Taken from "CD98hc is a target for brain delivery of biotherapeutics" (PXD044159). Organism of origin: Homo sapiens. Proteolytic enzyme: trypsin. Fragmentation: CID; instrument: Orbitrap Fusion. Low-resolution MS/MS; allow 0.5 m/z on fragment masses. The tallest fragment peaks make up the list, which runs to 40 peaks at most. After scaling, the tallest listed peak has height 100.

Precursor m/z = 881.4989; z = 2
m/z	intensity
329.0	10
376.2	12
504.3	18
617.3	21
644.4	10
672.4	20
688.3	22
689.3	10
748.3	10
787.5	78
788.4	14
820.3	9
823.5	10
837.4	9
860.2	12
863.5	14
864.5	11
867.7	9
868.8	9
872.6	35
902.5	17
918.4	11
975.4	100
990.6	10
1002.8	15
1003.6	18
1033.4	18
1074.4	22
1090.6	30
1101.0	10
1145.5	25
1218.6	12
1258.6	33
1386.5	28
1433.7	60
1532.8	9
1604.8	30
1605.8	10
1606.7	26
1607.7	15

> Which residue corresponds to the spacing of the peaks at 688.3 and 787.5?
The distance between the peaks is 99.2, which fits the residue mass of valine (V), 99.1.

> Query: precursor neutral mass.
Neutral mass: 1760.983 Da; formula: (m/z − 1.00728) × 2.

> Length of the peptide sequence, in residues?
12 residues.

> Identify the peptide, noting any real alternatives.
1. [TMT6plex]-VSQQGMDVALQK[TMT6plex], 0.99

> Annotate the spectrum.
b1	329.0
y1	376.2
y2	504.3
y3	617.3
a4	644.4
b4	672.4
y4	688.3
y4 isotope	689.3
y5	787.5
y5 isotope	788.4
b6	860.2
precursor-H2O++	872.6
y6	902.5
b7	975.4
y7	1033.4
b8	1074.4
y8	1090.6
b9	1145.5
y9	1218.6
b10	1258.6
b11	1386.5
y11	1433.7

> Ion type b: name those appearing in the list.
b1, b4, b6, b7, b8, b9, b10 and b11.

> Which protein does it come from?
Glutamate receptor ionotropic, delta-2 (GRID2, O43424), residues 188 to 199.

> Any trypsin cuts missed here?
Count: 0.

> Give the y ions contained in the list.
y1, y2, y3, y4, y5, y6, y7, y8, y9 and y11.